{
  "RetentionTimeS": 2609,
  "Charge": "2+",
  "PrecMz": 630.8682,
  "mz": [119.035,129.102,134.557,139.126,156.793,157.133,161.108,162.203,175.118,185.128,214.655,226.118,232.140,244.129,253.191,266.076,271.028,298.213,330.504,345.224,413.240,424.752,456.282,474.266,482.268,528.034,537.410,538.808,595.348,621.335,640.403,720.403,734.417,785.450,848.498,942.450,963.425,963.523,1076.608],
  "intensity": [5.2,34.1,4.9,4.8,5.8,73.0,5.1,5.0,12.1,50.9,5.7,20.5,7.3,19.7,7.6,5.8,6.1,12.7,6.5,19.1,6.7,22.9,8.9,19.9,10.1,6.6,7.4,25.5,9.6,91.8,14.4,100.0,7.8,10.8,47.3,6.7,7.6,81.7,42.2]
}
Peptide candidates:
#1 ALLDKVFELGR (confidence 99%)
PTMs: none; Bonds covered: 10 of 10; Protein: GTP cyclohydrolase (Fjoh_2421, A5FH77); Residues: 103-113; Neutral mass: 1259.722 Da; Residues whose order the peaks leave open: none
Peak annotations:
y1 +R 175.12
y2 +G 232.14
y3 +L 345.22
y4 +E 474.27
y5 +F 621.34
y6 +V 720.40
y7 +K 848.50
y7++ 424.75
y8 +D 963.52
y8++ 482.27
y9 +L 1076.61
y9++ 538.81
y10++ +L 595.35
b2 +AL 185.13
b3 +L 298.21
b4 +D 413.24
b6 +KV 640.40
a2 157.13
internal DK 244.13
internal LDKV 456.28

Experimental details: Species sampled: Flavobacterium johnsoniae UW101. Sample conditions: strain: UW101; extract: SDS-PAGE gel bands, trypsin digest. The enzyme used for digestion was trypsin. The mass spectrometer used for acquisition was Orbitrap Fusion Lumos.